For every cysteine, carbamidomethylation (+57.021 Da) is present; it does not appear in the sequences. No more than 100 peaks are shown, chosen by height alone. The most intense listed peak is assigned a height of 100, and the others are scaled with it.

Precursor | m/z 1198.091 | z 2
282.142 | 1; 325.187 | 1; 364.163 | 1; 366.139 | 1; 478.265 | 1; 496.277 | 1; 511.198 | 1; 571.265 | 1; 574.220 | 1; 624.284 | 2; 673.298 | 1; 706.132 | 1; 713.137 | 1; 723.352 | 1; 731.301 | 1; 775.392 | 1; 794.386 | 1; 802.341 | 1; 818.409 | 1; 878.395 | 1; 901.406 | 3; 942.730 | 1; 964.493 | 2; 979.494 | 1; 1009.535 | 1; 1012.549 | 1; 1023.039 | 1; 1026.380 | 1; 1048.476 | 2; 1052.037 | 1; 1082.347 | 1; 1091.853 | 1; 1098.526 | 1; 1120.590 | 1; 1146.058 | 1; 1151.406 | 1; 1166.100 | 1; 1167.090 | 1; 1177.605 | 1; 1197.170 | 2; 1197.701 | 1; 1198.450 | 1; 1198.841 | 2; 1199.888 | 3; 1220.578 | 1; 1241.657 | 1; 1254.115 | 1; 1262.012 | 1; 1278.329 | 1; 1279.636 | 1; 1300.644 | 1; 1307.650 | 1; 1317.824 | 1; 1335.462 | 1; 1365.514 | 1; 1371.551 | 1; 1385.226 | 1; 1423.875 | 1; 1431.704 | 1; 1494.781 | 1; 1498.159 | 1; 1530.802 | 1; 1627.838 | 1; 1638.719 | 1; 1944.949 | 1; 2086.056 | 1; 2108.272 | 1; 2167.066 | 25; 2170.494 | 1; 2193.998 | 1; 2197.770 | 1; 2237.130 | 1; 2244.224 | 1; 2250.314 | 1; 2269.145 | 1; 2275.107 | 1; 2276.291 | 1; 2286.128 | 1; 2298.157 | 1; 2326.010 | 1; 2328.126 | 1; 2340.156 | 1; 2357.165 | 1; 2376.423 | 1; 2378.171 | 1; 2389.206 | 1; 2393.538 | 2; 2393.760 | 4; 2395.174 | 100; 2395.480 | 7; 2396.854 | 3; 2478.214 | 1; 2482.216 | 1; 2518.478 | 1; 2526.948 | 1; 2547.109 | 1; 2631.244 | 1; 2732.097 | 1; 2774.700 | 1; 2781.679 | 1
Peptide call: VEPGSTCAVFGLGGVGLAVIM(+15.99)GCK - probable
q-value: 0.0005 | Neutral mass: 2394.167 Da | Residues whose order the peaks leave open: V1-E2, P3-T6, G11-L12, G14-V15, G16-L17, G22-K24
Peak assignments: 364.163 is y3 | 511.198 is y4 | 571.265 is b6 | 624.284 is y5 | 723.352 is y6 | 731.301 is b7 | 794.386 is y7 | 802.341 is b8 | 901.406 is b9 | 964.493 is y9 | 1048.476 is b10 | 1120.590 is y11 | 1166.100 is precursor-CH4SO++ | 1177.605 is y12 | 1494.781 is y15 | 2167.066 is y22 | 2395.174 is precursor

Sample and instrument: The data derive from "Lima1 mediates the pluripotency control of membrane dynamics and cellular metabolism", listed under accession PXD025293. Species of origin: Mus musculus. Experimental condition: treatment: proximity-dependent biotinylation of Lima1 interactors; extract: anti-biotin antibody enrichment of biotinylated peptides. Digestion was done with trypsin. MS instrument: timsTOF Pro. Note that fragments of known charge are reported as if singly charged.